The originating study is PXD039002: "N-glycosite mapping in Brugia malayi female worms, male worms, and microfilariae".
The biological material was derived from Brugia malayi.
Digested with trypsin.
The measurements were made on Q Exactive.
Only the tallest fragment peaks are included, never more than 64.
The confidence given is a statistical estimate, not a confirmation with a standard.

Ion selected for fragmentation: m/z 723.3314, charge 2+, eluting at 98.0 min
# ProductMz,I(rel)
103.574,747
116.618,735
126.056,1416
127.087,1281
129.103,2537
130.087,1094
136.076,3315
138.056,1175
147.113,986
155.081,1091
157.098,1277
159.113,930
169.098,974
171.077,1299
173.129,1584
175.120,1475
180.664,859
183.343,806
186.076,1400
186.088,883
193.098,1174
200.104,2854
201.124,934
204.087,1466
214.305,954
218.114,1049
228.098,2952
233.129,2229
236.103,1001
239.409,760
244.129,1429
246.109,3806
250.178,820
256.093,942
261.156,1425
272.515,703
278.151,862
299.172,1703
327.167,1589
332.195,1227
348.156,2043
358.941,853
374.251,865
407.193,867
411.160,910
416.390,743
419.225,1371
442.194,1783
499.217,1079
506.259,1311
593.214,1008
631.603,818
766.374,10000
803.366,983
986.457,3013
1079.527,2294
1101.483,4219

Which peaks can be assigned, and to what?
147.113 (y1) | 261.156 (y2) | 332.195 (y3) | 419.225 (y4) | 506.259 (y5) | 766.374 (y7) | 986.457 (y9) | 1101.483 (y10) | 246.109 (b3) | 129.103 (y1-H2O) | 130.087 (y1-NH3) | 244.129 (y2-NH3) | 228.098 (b3-H2O) | 327.167 (b4-H2O) | 442.194 (b5-H2O) | 499.217 (b6-H2O) | 218.114 (a3) | 173.129 (int. TV-CO) | 186.088 (int. AN) | 201.124 (int. TV) | 348.156 (int. PYS) | 136.076 (imm Y)

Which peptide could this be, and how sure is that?
SGTVDGYPYSSANK (confidence 99%)

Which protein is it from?
BMA-CYC-2.2 (Bma-cyc-2.2, A0A0K0J057), residues 44 to 57.

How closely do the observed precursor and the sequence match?
The error is +0.8 ppm, given a calculated m/z of 723.3308.

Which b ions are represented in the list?
b3.